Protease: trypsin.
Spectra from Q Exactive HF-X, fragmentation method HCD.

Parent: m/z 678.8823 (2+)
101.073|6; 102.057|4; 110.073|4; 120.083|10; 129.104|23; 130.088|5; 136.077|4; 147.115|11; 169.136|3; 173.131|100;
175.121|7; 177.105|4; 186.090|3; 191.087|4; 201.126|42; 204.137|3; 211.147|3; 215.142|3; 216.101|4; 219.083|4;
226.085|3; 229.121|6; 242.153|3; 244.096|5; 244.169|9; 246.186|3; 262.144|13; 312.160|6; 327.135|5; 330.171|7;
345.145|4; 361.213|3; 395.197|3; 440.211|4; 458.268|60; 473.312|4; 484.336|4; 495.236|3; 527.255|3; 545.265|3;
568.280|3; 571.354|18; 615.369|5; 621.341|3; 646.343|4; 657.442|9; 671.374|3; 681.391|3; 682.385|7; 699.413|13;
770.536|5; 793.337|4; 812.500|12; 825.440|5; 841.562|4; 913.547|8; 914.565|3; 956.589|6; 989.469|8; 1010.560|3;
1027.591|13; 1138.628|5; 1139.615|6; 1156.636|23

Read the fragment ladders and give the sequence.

The precursor is at m/z 678.8823, its charge is 2+, and its neutral mass is 1355.750 Da.

y fragments, read from the C-terminus, starting with one water and one proton (19.018):
y1 147.115: +128.097 = K
y2 262.144: +115.029 = D
y3 361.213: +99.069 = V
y4 458.268: +97.055 = P
y5 571.354: +113.086 = L/I
y6 699.413: +128.059 = Q
y7 812.500: +113.087 = L/I
y8 913.547: +101.047 = T
y9 1027.591: +114.044 = N
y10 1156.636: +129.045 = E
MH+ exceeds the last y ion by 200.12, corresponding to a gap, perhaps L/I + S, or T + V

b ions, from the N-terminus, starting at a proton (1.007):
b2 201.126: +200.119 = a gap, perhaps L/I + S, or T + V
b3 330.171: +129.045 = E
b5 545.265: +215.094 = a gap, perhaps N + T, or Q + S

Together the steps give {200.119}ENTLQLPVDK, with each open stretch written as its mass. Any L could be I.

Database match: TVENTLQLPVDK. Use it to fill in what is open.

Gap 200.119 -> TV (200.116)
Calculated mass 1355.730 Da; observed 1355.750 Da.

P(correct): 0.99
Ion assignments:
101.073 Q immonium
102.057 E immonium
129.104 y1-H2O
130.088 y1-NH3
147.115 y1
173.131 a2
201.126 b2
211.147 internal LP
215.142 internal TL
216.101 internal NT
226.085 internal EN-H2O
229.121 internal VE
242.153 internal LQ
244.096 internal EN
262.144 y2
312.160 b3-H2O
327.135 internal ENT-H2O
330.171 b3
345.145 internal ENT
361.213 y3
458.268 y4
527.255 b5-H2O
545.265 b5
571.354 y5
682.385 y6-NH3
699.413 y6
812.500 y7
913.547 y8
1010.560 y9-NH3
1027.591 y9
1138.628 y10-H2O
1139.615 y10-NH3
1156.636 y10